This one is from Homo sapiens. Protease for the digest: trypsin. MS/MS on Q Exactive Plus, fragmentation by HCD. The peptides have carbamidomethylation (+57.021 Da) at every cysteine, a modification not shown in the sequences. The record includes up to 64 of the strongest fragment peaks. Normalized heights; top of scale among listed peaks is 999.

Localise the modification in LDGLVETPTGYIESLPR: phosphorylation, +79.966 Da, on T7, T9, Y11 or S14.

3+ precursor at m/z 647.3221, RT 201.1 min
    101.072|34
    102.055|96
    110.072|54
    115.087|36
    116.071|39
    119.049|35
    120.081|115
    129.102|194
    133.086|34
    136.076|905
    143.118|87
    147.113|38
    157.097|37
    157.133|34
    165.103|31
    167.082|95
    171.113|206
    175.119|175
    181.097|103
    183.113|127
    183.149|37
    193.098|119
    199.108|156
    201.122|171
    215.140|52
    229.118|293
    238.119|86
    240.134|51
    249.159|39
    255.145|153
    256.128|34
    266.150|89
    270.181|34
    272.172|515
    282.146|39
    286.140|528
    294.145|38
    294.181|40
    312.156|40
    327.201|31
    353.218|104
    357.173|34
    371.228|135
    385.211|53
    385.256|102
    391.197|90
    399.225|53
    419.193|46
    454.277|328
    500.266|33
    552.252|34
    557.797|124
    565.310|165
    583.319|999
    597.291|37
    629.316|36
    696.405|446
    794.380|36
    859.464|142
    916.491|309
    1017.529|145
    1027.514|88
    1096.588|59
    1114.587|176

The site turns out to be S14: LDGLVETPTGYIES[+79.9663]LPR. The signal assigned to y4+ at 552.252 and y6+ at 794.380 is compatible with S14 and not with Y11. The site that agrees with y4+ at 552.252 and y6+ at 794.380 is S14 and not T9. Judged by y4+ at 552.252 and y6+ at 794.380, the fit is to S14 and not to T7.

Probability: 0.99
Peak labels: 175.12: y1+ | 272.17: y2+ | 385.26: y3+ | 552.25: y4+ | 794.38: y6+ | 229.12: b2+ | 286.14: b3+ | 399.23: b4+ | 255.15: y2-NH3+ | 454.28: y4-H3PO4+ | 583.32: y5-H3PO4+ | 696.41: y6-H3PO4+ | 859.46: y7-H3PO4+ | 916.49: y8-H3PO4+ | 1017.53: y9-H3PO4+ | 1114.59: y10-H3PO4+ | 557.80: y10-H3PO4++ | 201.12: a2+ | 371.23: a4+ | 143.12: internal GL-CO | 171.11: internal GL | 181.10: internal TP-H2O | 199.11: internal TP | 238.12: internal PTG-H2O | 256.13: internal PTG | 270.18: internal GLV | 419.19: internal PTGY | 102.06: imm E | 136.08: imm Y